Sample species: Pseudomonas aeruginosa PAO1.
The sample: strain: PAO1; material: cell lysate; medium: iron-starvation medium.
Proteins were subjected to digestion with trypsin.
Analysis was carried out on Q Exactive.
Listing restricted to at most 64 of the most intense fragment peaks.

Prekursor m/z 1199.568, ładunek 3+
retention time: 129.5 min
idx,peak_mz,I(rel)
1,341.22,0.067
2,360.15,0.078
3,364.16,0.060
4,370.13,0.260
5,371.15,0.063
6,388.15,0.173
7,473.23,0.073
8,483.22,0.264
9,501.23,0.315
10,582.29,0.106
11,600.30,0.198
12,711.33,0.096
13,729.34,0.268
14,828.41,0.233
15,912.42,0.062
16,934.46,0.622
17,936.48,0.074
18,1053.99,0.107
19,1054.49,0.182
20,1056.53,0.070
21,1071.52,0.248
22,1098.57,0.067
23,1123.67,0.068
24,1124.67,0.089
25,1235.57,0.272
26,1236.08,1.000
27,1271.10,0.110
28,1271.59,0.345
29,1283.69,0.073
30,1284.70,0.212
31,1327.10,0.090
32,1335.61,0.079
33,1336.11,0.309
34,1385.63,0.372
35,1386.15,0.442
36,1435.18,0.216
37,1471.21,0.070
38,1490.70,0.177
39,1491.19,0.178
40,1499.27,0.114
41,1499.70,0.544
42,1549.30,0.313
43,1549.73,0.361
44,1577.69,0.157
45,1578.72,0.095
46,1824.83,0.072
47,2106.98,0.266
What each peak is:
  934.46 y8
  1071.52 y9
  1577.69 y13
  912.42 y15++
  2106.98 y17
  1053.99 y17++
  1235.57 y20++
  1271.10 y21++
  1335.61 y22++
  388.15 b5
  501.23 b6
  600.30 b7
  729.34 b8
  828.41 b9
  1056.53 b11
  1490.70 b15
  1054.49 y9-NH3
  1327.10 y22-NH3++
  370.13 b5-H2O
  483.22 b6-H2O
  582.29 b7-H2O
  711.33 b8-H2O
  360.15 a5
  473.23 a6
  341.22 internal GALV
  364.16 internal PEH
Top hit: SGDGALVEVVEAPEHPWFVAC[Carbamidomethyl]QFHPEFTSTPR [0.90]
Modified residues: carbamidomethylation on C21 | Molecular formula: C163H234N42O49S | Matched intensity: 48% | Bond coverage: 13 of 31 | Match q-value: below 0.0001 | Protein match: CTP synthase (pyrG, Q9HXZ4) | Protein's organism: Pseudomonas aeruginosa